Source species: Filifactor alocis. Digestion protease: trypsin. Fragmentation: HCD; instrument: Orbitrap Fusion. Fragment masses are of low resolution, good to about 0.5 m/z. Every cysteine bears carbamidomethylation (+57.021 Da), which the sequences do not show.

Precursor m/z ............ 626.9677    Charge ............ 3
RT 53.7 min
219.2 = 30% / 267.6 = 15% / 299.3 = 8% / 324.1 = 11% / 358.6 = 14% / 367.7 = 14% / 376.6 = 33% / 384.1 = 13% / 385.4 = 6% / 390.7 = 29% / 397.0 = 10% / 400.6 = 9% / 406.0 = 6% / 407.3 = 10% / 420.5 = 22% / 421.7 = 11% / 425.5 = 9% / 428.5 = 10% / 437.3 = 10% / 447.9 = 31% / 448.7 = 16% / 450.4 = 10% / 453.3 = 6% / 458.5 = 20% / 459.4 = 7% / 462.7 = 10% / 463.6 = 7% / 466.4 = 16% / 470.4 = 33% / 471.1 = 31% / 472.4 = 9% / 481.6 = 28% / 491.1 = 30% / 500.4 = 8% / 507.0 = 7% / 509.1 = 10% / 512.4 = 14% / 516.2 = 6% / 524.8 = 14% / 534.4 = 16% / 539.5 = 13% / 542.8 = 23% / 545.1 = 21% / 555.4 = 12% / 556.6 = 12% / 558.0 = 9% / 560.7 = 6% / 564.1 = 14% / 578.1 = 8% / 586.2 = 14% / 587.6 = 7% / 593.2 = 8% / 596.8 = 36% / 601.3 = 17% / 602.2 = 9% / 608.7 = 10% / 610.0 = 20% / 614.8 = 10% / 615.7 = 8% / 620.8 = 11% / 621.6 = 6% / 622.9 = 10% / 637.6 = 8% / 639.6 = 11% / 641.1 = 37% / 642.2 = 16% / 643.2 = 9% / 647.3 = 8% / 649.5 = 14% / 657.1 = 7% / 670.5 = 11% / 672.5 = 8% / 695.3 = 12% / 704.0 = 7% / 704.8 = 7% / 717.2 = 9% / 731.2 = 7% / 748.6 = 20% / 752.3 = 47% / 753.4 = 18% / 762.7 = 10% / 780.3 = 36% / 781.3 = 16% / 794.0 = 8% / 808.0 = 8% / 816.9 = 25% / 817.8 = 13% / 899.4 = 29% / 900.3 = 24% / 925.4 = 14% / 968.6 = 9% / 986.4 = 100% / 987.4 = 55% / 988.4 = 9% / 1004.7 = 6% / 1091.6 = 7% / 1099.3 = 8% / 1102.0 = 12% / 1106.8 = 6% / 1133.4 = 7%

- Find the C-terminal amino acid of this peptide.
  The residue is arginine (R).

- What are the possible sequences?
  FVHSGDHISFGGFTTNR, 99%

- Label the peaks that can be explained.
  219.2 is a2, 376.6 is b10(3+) or y7(2+), 384.1 is b3, 390.7 is b7(2+), 450.4 is y8(2+), 470.4 is y13(3+), 471.1 is b4, 555.4 is b10-H2O(2+), 564.1 is b10(2+), 593.2 is b11(2+), 695.3 is y6, 748.6 is y14(2+), 752.3 is y7, 753.4 is y7 iso1, 780.3 is b7, 781.3 is b7 iso1, 808.0 is y15-H2O(2+), 816.9 is y15(2+), 899.4 is y8, 986.4 is y9, 987.4 is y9 iso1